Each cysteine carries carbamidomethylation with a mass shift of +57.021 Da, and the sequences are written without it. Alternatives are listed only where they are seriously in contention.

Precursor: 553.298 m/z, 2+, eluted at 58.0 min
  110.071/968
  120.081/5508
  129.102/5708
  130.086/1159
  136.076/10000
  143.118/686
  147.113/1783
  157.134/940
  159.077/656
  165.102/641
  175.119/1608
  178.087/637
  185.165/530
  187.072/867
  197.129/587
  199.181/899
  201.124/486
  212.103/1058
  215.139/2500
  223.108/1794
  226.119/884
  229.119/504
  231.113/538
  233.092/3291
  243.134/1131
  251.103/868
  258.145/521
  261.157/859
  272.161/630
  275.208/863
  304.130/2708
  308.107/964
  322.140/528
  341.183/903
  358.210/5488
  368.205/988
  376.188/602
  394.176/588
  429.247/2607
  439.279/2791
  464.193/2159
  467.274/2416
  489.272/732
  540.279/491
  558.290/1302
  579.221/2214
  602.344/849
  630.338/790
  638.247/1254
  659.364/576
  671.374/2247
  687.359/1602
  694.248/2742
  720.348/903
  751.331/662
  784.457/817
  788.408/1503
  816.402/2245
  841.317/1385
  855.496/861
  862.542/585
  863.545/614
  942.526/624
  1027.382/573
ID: YSAIIEAPNK (high)
Molecular formula: C50H80N12O16; Calculated mass: 1104.5815 Da; Matched intensity: 46%; Backbone bonds with an ion: 9 of 9; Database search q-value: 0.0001; Protein match: histidine kinase (HMPREF0397_1826, D5RF40); Precursor neutral mass: 1104.581 Da
Fragment matches: 136.076 = immonium Y | 129.102 = y1-H2O | 358.210 = y3 | 233.092 = b2-H2O | 304.130 = b3-H2O | 429.247 = y4 | 671.374 = y6 | 223.108 = a2 | 147.113 = y1 | 558.290 = y5 | 130.086 = y1-NH3 | 341.183 = y3-NH3 | 251.103 = b2 | 855.496 = y8 | 261.157 = y2 | 784.457 = y7 | 272.161 = internal SAI | 942.526 = y9 | 322.140 = b3 | 540.279 = y5-H2O
Likely also present: RPNVYGEFDDCER, charge 3, m/z 552.91; its peaks: 175.119 = y1 | 368.205 = b3 | 464.193 = y3 | 467.274 = b4 | 579.221 = y4 | 630.338 = b5 | 687.359 = b6 | 694.248 = y5 | 816.402 = b7 | 841.317 = y6 | 1027.382 = y8

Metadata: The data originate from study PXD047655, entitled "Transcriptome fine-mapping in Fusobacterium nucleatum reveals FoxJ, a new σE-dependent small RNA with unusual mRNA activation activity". The specimen is from Fusobacterium nucleatum subsp. nucleatum ATCC 23726. Conditions of this sample: strain: ATCC 23726; material: cells; genome: NZ_CP028109.1. Peptides were generated by digestion with trypsin. Tandem mass spectra were obtained on Orbitrap Fusion by means of HCD fragmentation.